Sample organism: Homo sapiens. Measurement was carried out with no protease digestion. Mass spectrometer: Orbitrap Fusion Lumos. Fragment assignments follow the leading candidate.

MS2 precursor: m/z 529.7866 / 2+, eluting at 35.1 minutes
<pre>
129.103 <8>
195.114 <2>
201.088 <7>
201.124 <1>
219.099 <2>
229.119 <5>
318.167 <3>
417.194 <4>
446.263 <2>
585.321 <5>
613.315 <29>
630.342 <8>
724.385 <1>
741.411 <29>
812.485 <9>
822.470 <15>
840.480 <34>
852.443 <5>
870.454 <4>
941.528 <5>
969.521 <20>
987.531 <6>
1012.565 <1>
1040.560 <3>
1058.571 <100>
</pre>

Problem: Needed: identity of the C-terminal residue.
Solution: Alanine, written A.

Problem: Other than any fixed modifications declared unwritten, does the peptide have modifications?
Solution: No modifications to list.

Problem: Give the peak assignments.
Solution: y2 at 219.099, y3 at 318.167, y4 at 446.263, b3 at 417.194, b5 at 613.315, b6 at 741.411, b7 at 840.480, b8 at 969.521, y2-H2O at 201.088, b6-NH3 at 724.385, b7-H2O at 822.470, a5 at 585.321, a7 at 812.485, a8 at 941.528, prec at 1058.571, int. VE-CO at 201.124, int. VE at 229.119

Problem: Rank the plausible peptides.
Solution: REMPVKVEA, probability 99%

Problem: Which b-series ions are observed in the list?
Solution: b3, b5, b6, b7 and b8.

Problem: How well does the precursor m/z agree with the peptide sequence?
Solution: The m/z calculates to 529.7868, so the error is -0.3 ppm.

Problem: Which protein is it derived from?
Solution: Importin-7 (IPO7, O95373), residues 509 to 517.